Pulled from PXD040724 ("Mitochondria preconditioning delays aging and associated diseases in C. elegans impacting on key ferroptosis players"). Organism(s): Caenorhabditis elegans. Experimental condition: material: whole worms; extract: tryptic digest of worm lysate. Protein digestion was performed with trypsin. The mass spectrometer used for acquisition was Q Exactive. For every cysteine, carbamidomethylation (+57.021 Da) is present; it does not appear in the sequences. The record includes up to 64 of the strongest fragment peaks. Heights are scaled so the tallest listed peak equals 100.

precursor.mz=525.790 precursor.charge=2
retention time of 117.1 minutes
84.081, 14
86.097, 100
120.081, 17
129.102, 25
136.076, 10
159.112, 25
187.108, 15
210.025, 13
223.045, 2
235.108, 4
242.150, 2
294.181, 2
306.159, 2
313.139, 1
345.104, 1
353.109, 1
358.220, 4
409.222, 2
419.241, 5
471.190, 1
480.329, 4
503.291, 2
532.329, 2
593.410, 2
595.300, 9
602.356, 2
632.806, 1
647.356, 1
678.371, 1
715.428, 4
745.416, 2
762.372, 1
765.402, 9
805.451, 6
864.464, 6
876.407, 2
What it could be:
#1 SVVGIWSFR 99%
Mods: none; Share of listed intensity explained: 62%; Bond coverage: 4 of 8; Taxon: Caenorhabditis elegans; Neutral mass: 1049.565 Da
Fragment assignments:
m/z 86.097: immonium L/I
m/z 159.112: a2
m/z 120.081: immonium F
m/z 187.108: b2
m/z 765.402: y6
m/z 595.300: y4
m/z 864.464: y7
m/z 235.108: internal-SF
m/z 409.222: y3